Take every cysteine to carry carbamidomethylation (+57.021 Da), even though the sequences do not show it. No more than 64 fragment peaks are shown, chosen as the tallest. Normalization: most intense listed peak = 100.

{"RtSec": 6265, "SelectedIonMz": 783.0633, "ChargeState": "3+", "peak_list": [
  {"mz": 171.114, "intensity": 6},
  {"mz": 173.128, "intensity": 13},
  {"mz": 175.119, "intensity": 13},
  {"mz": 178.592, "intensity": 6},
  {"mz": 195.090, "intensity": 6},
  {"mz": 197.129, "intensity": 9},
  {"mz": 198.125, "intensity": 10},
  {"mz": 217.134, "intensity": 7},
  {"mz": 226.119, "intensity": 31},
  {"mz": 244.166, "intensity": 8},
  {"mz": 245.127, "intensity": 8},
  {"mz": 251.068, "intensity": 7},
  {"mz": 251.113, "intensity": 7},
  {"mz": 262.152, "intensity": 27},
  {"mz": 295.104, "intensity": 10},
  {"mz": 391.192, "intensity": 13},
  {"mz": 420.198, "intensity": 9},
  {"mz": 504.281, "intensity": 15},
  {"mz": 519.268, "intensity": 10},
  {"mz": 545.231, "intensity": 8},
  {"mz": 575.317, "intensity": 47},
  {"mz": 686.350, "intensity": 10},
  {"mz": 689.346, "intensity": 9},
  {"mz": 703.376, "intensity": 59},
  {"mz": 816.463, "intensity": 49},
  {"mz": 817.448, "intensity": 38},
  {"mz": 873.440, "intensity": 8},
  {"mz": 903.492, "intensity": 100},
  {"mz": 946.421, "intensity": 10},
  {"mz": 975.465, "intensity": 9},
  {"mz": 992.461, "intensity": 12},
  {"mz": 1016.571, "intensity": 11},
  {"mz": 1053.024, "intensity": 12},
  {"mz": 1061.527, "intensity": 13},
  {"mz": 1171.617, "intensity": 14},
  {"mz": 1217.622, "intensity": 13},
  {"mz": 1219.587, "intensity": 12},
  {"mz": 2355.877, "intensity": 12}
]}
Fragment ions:
* 175.119 = y1
* 262.152 = y2
* 391.192 = y3
* 504.281 = y4
* 575.317 = y5
* 703.376 = y6
* 816.463 = y7
* 903.492 = y8
* 1016.571 = y9
* 1061.527 = y20++
* 226.119 = b3
* 245.127 = y2-NH3
* 686.350 = y6-NH3
* 1053.024 = y20-NH3++
* 198.125 = a3
* 195.090 = internal GH
* 420.198 = internal PGAGH
* 519.268 = internal PGAGHV
Putative peptide: GPAPGAGHVQEESNLSLQALESR (highly likely)
Chemical formula: C98H159N31O36 | Monoisotopic mass: 2346.1564 Da | Share of listed intensity explained: 67% | Protein's organism: Homo sapiens | Measured neutral mass: 2346.168 Da

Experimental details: Sample species: Homo sapiens. Conditions of this sample: material: colon mucosa biopsy; clinical group: rheumatoid arthritis, gastrointestinal healthy; method: label-free LC-MS/MS, Q Exactive Plus, positive DDA. Spectra were acquired by HCD fragmentation.